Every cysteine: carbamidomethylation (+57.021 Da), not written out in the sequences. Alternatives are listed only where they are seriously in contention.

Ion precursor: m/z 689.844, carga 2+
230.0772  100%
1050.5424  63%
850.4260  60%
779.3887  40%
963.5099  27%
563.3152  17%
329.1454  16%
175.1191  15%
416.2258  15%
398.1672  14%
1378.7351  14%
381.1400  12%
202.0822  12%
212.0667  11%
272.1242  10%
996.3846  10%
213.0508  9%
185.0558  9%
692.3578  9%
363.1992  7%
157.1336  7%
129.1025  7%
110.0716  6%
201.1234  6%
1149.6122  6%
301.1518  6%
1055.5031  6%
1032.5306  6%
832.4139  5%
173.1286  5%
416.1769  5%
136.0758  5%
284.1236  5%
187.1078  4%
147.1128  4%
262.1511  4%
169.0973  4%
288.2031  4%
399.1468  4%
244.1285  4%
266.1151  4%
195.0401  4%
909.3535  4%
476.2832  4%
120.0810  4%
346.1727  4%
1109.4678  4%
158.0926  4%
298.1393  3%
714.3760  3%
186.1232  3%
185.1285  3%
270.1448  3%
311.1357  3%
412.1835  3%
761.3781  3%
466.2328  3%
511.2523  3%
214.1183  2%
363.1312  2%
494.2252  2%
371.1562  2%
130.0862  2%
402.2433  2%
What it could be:
1. DNVSLASESITSR - 0.99
Formula: C55H95N17O24
Monoisotopic mass: 1377.6736 Da
Share of listed intensity explained: 76%
Backbone bonds with an ion: 11 of 12
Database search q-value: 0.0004
Neutral mass: 1377.673 Da
Residues whose order the peaks leave open: D1-N2
Peak annotations: [(230.08, "b2"), (1050.54, "y10"), (850.43, "y8"), (779.39, "y7"), (963.51, "y9"), (563.32, "y5"), (329.15, "b3"), (175.12, "y1"), (398.17, "b4-H2O"), (202.08, "a2"), (212.07, "b2-H2O"), (213.05, "b2-NH3"), (692.36, "y6"), (363.20, "y3"), (157.13, "internal LA-CO"), (201.12, "internal SL"), (1149.61, "y11"), (301.15, "a3"), (1032.53, "y10-H2O"), (832.41, "y8-H2O"), (173.13, "internal SL-CO"), (416.18, "b4"), (187.11, "internal VS"), (262.15, "y2"), (169.10, "internal VS-H2O"), (399.15, "b4-NH3"), (476.28, "y4"), (346.17, "y3-NH3"), (158.09, "y1-NH3"), (186.12, "internal NV-CO"), (185.13, "internal LA"), (311.14, "b3-H2O"), (761.38, "y7-H2O"), (511.25, "b5-H2O"), (214.12, "internal NV")]

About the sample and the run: The study covers Spodoptera frugiperda and Trichoplusia ni. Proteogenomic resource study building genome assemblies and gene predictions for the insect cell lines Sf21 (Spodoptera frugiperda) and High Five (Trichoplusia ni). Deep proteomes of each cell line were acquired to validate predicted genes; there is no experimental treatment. Recorded for this sample: strain: Sf21; material: cells; extract: tryptic peptides, high pH reversed-phase prefractionated; method: MaxQuant Andromeda peak list, HCD FTMS. Digestion was done with trypsin. The peak lists were processed by MaxQuant, which moves fragments of known charge to their 1+ m/z.